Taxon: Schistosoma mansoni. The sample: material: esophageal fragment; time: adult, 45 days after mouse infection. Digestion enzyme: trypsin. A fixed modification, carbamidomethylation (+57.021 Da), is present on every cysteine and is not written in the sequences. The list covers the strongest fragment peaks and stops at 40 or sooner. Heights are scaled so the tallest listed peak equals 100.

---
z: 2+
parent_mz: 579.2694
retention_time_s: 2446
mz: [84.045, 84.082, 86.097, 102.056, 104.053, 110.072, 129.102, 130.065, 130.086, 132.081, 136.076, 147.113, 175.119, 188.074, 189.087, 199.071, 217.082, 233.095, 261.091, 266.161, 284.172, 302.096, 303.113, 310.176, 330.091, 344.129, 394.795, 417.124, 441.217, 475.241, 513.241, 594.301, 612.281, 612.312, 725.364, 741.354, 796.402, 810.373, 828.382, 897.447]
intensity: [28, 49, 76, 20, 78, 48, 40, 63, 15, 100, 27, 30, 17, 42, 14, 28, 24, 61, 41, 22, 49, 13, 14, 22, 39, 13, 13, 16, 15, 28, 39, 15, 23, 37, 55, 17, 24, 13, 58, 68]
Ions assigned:
m/z 147.113: y1+ +K
m/z 310.176: y2+ +Y
m/z 441.217: y3+ +M
m/z 612.281: y5+ +GN
m/z 725.364: y6+ +L
m/z 796.402: y7+ +A
m/z 897.447: y8+ +T
m/z 261.091: b2+ +ME
m/z 129.102: y1-H2O+
m/z 130.086: y1-NH3+
m/z 344.129: b3-H2O+
m/z 233.095: a2+
m/z 303.113: internal GNM
m/z 84.045: imm(E-H2O)
m/z 84.082: imm(K-NH3)
m/z 86.097: imm(L/I)
m/z 102.056: imm(E)
m/z 104.053: imm(M)
m/z 136.076: imm(Y)
Best match: METALGNMYK, probability 99%
Monoisotopic mass: 1156.5257 Da
Precursor error: -1.2 ppm
Matched intensity: 50%
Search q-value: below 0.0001
Measured neutral mass: 1156.524 Da
Residues whose order the peaks leave open: M1-E2, G6-N7